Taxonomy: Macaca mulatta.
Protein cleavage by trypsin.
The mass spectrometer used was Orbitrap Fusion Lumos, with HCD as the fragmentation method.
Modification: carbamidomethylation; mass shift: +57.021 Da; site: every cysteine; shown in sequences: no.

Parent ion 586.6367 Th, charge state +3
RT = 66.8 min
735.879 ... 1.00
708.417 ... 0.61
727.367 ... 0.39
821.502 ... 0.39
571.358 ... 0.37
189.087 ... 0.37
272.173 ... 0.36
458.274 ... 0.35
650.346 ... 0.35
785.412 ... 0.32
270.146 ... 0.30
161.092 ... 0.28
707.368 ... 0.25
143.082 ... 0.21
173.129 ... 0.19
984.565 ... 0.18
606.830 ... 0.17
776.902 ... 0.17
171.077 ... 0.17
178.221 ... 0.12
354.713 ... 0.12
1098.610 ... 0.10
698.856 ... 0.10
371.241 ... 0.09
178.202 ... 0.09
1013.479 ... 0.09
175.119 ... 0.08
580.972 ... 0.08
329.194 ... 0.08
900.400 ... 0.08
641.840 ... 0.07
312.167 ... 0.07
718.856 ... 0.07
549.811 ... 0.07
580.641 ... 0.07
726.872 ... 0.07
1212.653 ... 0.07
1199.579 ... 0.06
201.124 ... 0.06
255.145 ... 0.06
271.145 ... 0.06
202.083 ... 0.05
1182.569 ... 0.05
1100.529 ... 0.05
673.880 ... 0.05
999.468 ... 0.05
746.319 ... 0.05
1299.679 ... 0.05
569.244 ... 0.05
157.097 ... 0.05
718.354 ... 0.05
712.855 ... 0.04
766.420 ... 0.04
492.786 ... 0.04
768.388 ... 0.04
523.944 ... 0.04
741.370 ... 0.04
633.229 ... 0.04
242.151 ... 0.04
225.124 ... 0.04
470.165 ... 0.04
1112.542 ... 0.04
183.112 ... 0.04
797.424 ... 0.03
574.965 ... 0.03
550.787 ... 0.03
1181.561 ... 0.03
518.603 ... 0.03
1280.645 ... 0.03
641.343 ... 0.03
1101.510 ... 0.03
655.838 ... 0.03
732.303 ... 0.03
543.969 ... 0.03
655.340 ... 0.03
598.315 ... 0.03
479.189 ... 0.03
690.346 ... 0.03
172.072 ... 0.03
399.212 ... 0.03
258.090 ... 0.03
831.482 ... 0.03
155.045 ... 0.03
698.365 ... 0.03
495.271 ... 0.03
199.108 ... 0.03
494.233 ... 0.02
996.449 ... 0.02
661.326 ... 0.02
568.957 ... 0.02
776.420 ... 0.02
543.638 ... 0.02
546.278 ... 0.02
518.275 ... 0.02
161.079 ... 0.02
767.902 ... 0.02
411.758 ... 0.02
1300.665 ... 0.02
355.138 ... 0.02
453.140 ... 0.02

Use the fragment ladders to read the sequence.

Precursor m/z = 586.6367, charge = 3+, neutral mass = 1756.888 Da.

y ladder (C-terminus first), start = water + proton (19.018):
y1 175.119: +156.101 = R
y2 272.173: +97.054 = P
y3 371.241: +99.068 = V
y4 458.274: +87.033 = S
y5 571.358: +113.084 = L/I
y6 708.417: +137.059 = H
y7 821.502: +113.085 = L/I
y8 984.565: +163.063 = Y
y9 1098.610: +114.045 = N
y10 1212.653: +114.043 = N
y11 1299.679: +87.026 = S
The last y ion falls 458.22 short of MH+, which corresponds to a gap (residues unknown)

Putting the steps together: {458.22}SNNYLHLSVPR. This is not a full sequence. Read L as L or I.

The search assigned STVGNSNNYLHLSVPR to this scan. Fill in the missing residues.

458.22 Da is STVGN, whose residues add up to 458.213.
Whole peptide: calculated 1756.886 Da, measured 1756.888.

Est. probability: 99%
Peak annotations: [(735.879, "y_13++"), (708.417, "y_6"), (727.367, "y_13-NH3++"), (821.502, "y_7"), (571.358, "y_5"), (189.087, "b_2"), (272.173, "y_2"), (458.274, "y_4"), (650.346, "y_11++"), (785.412, "y_14++"), (270.146, "b_3-H2O"), (161.092, "a_2"), (707.368, "y_12++"), (173.129, "int. TV-CO"), (984.565, "y_8"), (606.830, "y_10++"), (776.902, "y_14-NH3++"), (171.077, "b_2-H2O"), (354.713, "y_6++"), (1098.610, "y_9"), (698.856, "y_12-NH3++"), (371.241, "y_3"), (175.119, "y_1"), (549.811, "y_9++"), (726.872, "y_13-H2O++"), (1212.653, "y_10"), (201.124, "int. TV"), (255.145, "y_2-NH3"), (202.083, "int. NS"), (1299.679, "y_11"), (157.097, "int. VG"), (492.786, "y_8++"), (523.944, "y_14+++"), (183.112, "int. TV-H2O"), (641.343, "y_11-H2O++"), (598.315, "y_10-NH3++"), (479.189, "int. SNNY"), (172.072, "int. GN"), (698.365, "y_12-H2O++")]